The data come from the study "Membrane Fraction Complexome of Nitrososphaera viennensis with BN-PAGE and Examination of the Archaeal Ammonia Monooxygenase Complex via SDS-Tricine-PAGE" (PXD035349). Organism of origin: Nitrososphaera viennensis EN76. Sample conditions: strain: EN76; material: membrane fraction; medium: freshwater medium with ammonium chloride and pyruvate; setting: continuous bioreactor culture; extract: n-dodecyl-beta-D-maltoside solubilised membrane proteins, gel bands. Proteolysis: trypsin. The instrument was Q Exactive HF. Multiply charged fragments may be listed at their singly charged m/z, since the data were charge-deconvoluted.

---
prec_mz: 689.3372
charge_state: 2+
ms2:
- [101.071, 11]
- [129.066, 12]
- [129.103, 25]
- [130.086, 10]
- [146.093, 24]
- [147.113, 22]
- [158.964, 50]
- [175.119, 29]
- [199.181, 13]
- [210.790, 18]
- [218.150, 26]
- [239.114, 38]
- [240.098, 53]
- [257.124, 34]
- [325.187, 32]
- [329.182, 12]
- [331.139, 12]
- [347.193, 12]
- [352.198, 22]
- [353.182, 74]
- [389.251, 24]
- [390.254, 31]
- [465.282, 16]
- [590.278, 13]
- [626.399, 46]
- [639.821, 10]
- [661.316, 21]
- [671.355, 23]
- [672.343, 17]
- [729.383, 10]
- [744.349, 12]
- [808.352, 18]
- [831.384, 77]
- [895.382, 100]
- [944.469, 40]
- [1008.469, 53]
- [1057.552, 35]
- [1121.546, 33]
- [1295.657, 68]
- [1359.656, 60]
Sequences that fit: {"QQIISM(ox)ANEEAK": 0.99}
Modifications: oxidation on M6; Elemental formula: C56H96N16O22S; Share of listed intensity explained: 61%; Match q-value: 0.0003; From protein: Uncharacterized protein (NVIE_018270, A0A060HSE2); Position in protein: 57-68; Species: Nitrososphaera viennensis; Observed mass: 1376.660 Da
Fragment annotation: 101.071 a1, 129.103 y1-H2O, 130.086 y1-NH3, 147.113 y1, 218.150 y2, 239.114 b2-H2O, 240.098 b2-NH3, 257.124 b2, 329.182 y3-H2O, 347.193 y3, 352.198 b3-H2O, 353.182 b3-NH3, 465.282 b4-H2O, 590.278 y5, 661.316 y6, 744.349 y7-CH4SO, 808.352 y7, 831.384 y8-CH4SO, 895.382 y8, 944.469 y9-CH4SO, 1008.469 y9, 1057.552 y10-CH4SO, 1121.546 y10